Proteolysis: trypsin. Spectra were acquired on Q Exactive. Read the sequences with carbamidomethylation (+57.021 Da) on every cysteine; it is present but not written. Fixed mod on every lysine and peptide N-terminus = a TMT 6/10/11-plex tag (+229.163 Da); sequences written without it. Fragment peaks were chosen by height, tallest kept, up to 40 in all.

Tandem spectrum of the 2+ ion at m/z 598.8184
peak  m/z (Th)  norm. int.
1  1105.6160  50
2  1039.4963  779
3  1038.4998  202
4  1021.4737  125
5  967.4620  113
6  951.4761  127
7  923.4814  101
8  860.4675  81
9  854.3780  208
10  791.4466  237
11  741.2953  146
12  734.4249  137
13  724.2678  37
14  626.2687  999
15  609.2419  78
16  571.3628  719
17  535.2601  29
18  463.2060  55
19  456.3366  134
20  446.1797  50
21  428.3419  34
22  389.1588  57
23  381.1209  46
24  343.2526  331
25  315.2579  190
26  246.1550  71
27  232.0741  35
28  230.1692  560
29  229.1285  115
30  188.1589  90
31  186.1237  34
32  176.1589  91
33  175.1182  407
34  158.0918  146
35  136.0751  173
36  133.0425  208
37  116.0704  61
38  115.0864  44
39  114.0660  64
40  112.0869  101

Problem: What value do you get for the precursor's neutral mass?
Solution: Neutral mass: 1195.622 Da; formula: (m/z − 1.00728) × 2.

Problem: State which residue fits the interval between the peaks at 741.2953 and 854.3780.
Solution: Subtraction gives 113.0827, which matches the residue mass of leucine or isoleucine (L/I) (113.0841).

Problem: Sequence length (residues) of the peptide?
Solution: Length: 8 residues.

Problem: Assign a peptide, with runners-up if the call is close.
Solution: LIDYGCAR (0.99)

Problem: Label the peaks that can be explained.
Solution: R-NH3 immonium (112.0869), C(cam) immonium (133.0425), Y immonium (136.0751), y1-NH3 (158.0918), y1 (175.1182), y2-NH3 (229.1285), intact tag (230.1692), int(CA) (232.0741), y2 (246.1550), a1 (315.2579), b1 (343.2526), int(YGC) (381.1209), y3-NH3 (389.1588), a2 (428.3419), y4-NH3 (446.1797), b2 (456.3366), y4 (463.2060), b3 (571.3628), y5-NH3 (609.2419), y5 (626.2687), y6-NH3 (724.2678), b4 (734.4249), y6 (741.2953), b5 (791.4466), y7 (854.3780), a6 (923.4814), b6 (951.4761)

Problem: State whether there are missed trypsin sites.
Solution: No site was missed.